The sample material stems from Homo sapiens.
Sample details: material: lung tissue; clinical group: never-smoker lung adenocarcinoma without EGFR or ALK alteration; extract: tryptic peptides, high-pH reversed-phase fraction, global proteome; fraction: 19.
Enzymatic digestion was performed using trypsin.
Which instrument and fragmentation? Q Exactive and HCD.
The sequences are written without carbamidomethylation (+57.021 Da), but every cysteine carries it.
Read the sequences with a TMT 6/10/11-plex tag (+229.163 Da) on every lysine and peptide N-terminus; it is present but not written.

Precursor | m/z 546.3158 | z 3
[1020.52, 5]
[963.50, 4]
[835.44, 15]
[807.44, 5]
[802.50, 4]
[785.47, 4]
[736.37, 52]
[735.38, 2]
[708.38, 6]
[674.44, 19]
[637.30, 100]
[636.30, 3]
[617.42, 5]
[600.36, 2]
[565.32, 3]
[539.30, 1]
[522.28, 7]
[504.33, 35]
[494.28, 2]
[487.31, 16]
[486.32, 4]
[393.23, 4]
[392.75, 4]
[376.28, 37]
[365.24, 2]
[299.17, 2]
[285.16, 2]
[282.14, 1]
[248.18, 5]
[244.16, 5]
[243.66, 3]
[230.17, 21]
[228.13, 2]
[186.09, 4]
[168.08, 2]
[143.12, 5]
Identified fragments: 376.28 -> y1 +K; 504.33 -> y2 +Q; 617.42 -> y3 +L; 674.44 -> y4 +G; 802.50 -> y5 +Q; 393.23 -> b1 +Y; 522.28 -> b2 +E; 637.30 -> b3 +D; 736.37 -> b4 +V; 835.44 -> b5 +V; 963.50 -> b6 +Q; 1020.52 -> b7 +G; 486.32 -> y2-H2O; 487.31 -> y2-NH3; 244.16 -> y2-NH3^2; 785.47 -> y5-NH3; 365.24 -> a1; 494.28 -> a2; 708.38 -> a4; 807.44 -> a5; 186.09 -> internal-QG; 228.13 -> internal-VQ; 285.16 -> internal-VQG; 299.17 -> internal-QGL; 230.17 -> intact tag
Peptide call: YEDVVQGLQK
Match probability: 99%
Mass error: +1.1 ppm
Matched intensity: 92%
Protein: Periplakin (PPL, O60437)
Residues: 374-383
Observed mass: 1635.926 Da